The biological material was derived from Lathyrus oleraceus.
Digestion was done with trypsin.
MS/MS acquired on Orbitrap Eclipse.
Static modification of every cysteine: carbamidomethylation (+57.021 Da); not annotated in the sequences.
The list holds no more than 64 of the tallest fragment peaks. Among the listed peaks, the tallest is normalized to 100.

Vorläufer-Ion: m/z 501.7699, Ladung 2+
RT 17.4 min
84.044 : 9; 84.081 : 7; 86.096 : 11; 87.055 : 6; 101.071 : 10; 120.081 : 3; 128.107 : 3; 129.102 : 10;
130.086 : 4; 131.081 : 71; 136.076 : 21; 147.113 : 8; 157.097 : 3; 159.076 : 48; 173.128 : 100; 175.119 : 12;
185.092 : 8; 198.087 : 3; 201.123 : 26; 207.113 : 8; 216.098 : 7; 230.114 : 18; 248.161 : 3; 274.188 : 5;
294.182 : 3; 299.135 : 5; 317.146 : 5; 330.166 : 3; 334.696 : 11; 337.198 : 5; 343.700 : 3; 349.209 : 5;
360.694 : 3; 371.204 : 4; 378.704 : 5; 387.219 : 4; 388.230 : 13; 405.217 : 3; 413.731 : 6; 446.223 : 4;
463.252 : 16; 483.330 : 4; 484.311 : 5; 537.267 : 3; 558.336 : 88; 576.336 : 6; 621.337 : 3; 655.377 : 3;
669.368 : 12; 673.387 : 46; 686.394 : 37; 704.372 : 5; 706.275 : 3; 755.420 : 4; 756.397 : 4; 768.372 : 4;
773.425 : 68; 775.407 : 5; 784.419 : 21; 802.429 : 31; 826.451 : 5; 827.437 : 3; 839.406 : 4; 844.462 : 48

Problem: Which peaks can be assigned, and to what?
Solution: {"Q-17 immonium": 84.044, "L/I immonium": 86.096, "N immonium": 87.055, "Q immonium": 101.071, "a2": 131.081, "b2": 159.076, "y1": 175.119, "internal-SQ-18": 198.087, "internal-SQ": 216.098, "b3": 230.114, "y2": 274.188, "b4-18": 299.135, "b4": 317.146, "y6^2+": 343.700, "y3-17": 371.204, "y7-17^2+": 378.704, "y7^2+": 387.219, "y3": 388.230, "y8-18^2+": 413.731, "y5": 558.336, "y6-17": 669.368, "y6": 686.394, "y7-18": 755.420, "y7-17": 756.397, "y7": 773.425, "y8-18": 826.451, "y8-17": 827.437, "y8": 844.462}

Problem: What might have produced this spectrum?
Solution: SAASQGLNVR
Certainty: 0.99
Likely interfering peptide: TVEPINTTK, 2+, precursor 501.78. Ions: y1 147.113, b2 201.123, y2 248.161, b3 330.166, y3 349.209, y4 463.252, y5 576.336, y6 673.387, y7 802.429